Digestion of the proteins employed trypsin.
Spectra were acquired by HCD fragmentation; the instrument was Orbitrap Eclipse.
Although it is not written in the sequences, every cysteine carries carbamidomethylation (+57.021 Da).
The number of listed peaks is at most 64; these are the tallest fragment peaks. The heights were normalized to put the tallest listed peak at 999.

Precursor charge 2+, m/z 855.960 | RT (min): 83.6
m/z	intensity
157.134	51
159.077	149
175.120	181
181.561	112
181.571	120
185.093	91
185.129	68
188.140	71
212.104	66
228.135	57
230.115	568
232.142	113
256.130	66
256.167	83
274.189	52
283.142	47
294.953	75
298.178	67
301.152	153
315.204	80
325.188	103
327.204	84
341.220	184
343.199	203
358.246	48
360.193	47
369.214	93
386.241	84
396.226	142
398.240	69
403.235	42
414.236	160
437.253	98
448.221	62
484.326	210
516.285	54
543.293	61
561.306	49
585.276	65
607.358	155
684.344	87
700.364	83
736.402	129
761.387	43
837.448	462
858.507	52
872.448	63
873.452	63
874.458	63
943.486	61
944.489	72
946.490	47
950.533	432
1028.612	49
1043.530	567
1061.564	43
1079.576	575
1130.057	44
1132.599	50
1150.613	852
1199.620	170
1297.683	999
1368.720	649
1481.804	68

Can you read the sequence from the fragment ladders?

The precursor m/z of 855.960 at charge 2+ translates to a neutral mass of 1709.905 Da.

The y series is read from the C-terminus and starts from water plus a proton (19.018):
y1 175.120: +156.102 = R
y2 274.189: +99.069 = V
y3 437.253: +163.064 = Y
y? 607.358: +170.105 = a gap consistent with A + V, or G + L/I
y? 736.402: +129.044 = E
y? 837.448: +101.046 = T
y? 950.533: +113.085 = L/I
y? 1079.576: +129.043 = E
y? 1150.613: +71.037 = A
y? 1297.683: +147.070 = F
y? 1368.720: +71.037 = A
y? 1481.804: +113.084 = L/I
Final y -> MH+: 229.11 = a gap consistent with Q + T

b series read N-terminus first; origin at a proton (1.007):
b2 159.077: +158.070 = a gap consistent with A + S, or G + T
b3 230.115: +71.038 = A
b4 343.199: +113.084 = L/I
b5 414.236: +71.037 = A
b6 561.306: +147.070 = F
b8 761.387: +200.081 = a gap consistent with A + E

Result: <158.070>ALAFAELTE<170.105>YVR, incomplete where a mass is shown. L stands for leucine or isoleucine, which have the same mass.

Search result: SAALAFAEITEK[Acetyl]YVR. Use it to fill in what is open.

158.070 = SA (calculated 158.069)
170.105 = K[Acetyl] (calculated 170.106)
Peptide mass: 1709.899 Da (calculated).

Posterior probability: 99%
Annotated peaks:
175.120 y(1)
274.189 y(2)
437.253 y(3)
607.358 y(4)
736.402 y(5)
837.448 y(6)
950.533 y(7)
1079.576 y(8)
1150.613 y(9)
1297.683 y(10)
1368.720 y(11)
1481.804 y(12)
159.077 b(2)
230.115 b(3)
343.199 b(4)
414.236 b(5)
561.306 b(6)
761.387 b(8)
1061.564 y(8)-H2O
1132.599 y(9)-H2O
212.104 b(3)-H2O
325.188 b(4)-H2O
396.226 b(5)-H2O
543.293 b(6)-H2O
315.204 a(4)
386.241 a(5)
157.134 int AL-CO
185.129 int AL
256.167 int AAL
327.204 int AALA
403.235 int ALAF